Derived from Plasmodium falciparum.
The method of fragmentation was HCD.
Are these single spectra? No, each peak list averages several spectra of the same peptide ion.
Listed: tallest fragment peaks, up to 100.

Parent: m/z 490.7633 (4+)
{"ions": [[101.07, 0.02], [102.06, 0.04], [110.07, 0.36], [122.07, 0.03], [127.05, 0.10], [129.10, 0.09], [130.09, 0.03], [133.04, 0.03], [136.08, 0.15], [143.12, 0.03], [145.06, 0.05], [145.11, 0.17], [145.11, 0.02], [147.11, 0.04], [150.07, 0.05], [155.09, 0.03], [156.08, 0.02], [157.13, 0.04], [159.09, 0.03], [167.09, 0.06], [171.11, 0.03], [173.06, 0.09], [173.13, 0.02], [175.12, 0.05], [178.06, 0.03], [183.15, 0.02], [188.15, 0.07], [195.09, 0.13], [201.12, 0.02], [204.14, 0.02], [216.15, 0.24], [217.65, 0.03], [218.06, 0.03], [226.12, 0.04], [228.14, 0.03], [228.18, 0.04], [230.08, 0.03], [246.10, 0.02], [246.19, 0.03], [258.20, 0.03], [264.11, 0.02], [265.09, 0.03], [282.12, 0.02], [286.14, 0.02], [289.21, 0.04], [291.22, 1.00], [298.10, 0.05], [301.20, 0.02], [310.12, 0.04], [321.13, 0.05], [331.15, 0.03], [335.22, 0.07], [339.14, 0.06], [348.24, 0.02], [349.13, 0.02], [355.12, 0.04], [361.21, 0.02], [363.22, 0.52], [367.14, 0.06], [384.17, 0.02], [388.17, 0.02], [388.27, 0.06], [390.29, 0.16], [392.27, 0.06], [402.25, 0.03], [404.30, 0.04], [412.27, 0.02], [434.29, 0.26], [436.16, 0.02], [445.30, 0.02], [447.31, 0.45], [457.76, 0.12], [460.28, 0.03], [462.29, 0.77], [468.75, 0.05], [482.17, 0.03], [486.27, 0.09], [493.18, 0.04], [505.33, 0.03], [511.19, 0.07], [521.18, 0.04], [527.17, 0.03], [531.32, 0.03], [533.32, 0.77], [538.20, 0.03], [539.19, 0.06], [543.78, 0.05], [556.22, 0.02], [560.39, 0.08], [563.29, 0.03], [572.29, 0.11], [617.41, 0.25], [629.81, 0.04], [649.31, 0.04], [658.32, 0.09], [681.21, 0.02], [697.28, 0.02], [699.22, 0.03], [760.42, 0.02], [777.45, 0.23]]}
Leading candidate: [+144.1021]-AFVAIGDGNGHC[+57.0215]GLGVK[+144.1021]
How sure: high
Other possibilities: none
Modifications: an iTRAQ 4-plex tag on the N-terminus, carbamidomethylation on C12 and an iTRAQ 4-plex tag on K17 | Calculated monoisotopic mass: 1959.0240 Da | Bond coverage: 12 of 16 | Residues whose order the peaks leave open: I5-N9
Fragment ions: 291.22 y1, 390.29 y2, 447.31 y3, 560.39 y4, 617.41 y5, 777.45 y6, 457.76 y7++, 486.27 y8++, 216.15 b1, 363.22 b2, 462.29 b3, 533.32 b4, 760.42 y6-NH3, 563.29 y10-NH3++, 649.31 y12-NH3++, 188.15 a1, 335.22 a2, 434.29 a3, 505.33 a4, 143.12 internal-VA-CO, 145.06 internal-GD-CO, 167.09 internal-GH-CO, 171.11 internal-VA, 173.06 internal-GD, 195.09 internal-GH, 218.06 internal-C[+57.0215]G, 228.14 internal-GLG, 230.08 internal-GDG, 286.14 internal-IGD, 298.10 internal-HC[+57.0215], 331.15 internal-C[+57.0215]GL, 355.12 internal-GHC[+57.0215], 388.17 internal-C[+57.0215]GLG, 110.07 imm H, 133.04 imm C(cam), 145.11 cleaved tag